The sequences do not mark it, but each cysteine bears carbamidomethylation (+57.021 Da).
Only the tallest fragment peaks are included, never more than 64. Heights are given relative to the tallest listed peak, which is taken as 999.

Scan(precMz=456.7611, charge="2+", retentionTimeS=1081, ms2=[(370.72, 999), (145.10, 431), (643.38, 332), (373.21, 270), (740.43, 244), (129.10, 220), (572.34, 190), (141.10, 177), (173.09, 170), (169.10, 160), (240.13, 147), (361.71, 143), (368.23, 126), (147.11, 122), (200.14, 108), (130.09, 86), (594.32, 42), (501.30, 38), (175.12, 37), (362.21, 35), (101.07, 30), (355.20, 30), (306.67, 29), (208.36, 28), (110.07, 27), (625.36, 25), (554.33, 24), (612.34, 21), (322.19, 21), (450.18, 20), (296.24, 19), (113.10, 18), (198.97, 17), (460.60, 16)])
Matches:
- TAPAAKPEK | 99%
Chemical formula: C40H69N11O13
Explained intensity: 94%
Source protein: Tuberin (TSC2, P49815)
Protein positions: 1160-1168
Organism: Homo sapiens
Precursor neutral mass: 911.508 Da
Annotated peaks:
m/z 129.10: y1-H2O
m/z 130.09: y1-NH3
m/z 141.10: int(AP-CO)
m/z 145.10: a2
m/z 147.11: y1
m/z 169.10: int(AP)
m/z 173.09: b2
m/z 200.14: int(AK)
m/z 240.13: int(APA)
m/z 322.19: y6 2+
m/z 355.20: y3-H2O
m/z 361.71: y7-H2O 2+
m/z 362.21: y7-NH3 2+
m/z 368.23: int(PAAK)
m/z 370.72: y7 2+
m/z 373.21: y3
m/z 501.30: y4
m/z 554.33: y5-H2O
m/z 572.34: y5
m/z 594.32: int(PAAKPE)
m/z 625.36: y6-H2O
m/z 643.38: y6
m/z 740.43: y7

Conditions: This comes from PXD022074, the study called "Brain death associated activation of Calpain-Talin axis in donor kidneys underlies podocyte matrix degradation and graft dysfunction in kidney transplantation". The sample under study is from Homo sapiens. Sample details: run type: fraction series; material: kidney cortex biopsy, pooled; fraction: gel slice 05. The digest was prepared with trypsin. Recorded on Q Exactive HF.